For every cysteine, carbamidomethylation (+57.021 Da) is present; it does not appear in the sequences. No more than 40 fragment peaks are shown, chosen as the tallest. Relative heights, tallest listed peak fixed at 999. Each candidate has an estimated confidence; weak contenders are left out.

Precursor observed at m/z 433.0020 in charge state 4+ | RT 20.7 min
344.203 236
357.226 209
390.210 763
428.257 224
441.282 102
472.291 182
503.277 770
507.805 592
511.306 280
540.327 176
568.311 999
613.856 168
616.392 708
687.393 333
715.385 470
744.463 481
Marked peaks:
390.210: y4+
744.463: y7+ +KII
472.291: y9++ +AQ
507.805: y10++ +A
357.226: b3+ +SRL
511.306: b5+ +PG
568.311: b6+ +G
715.385: b7+ +F
613.856: b12++
428.257: y8-NH3++
540.327: a6+
687.393: a7+
441.282: int(AQKI)
Top hit: SRLPGGFAAQKIIGTGR (confidence 99%)
Monoisotopic mass: 1727.9795 Da
Error: -0.3 ppm
Cleavages seen: 8 of 16
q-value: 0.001
Precursor neutral mass: 1727.979 Da
Residues the ladder does not order: S1-L3, P4-G5, A9-Q10, K11-I12, G14-R17

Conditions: The sample material stems from Arabidopsis thaliana. The sample: material: rosette leaf, StrepTactin affinity eluate. The proteins underwent trypsin digestion. Run on Q Exactive.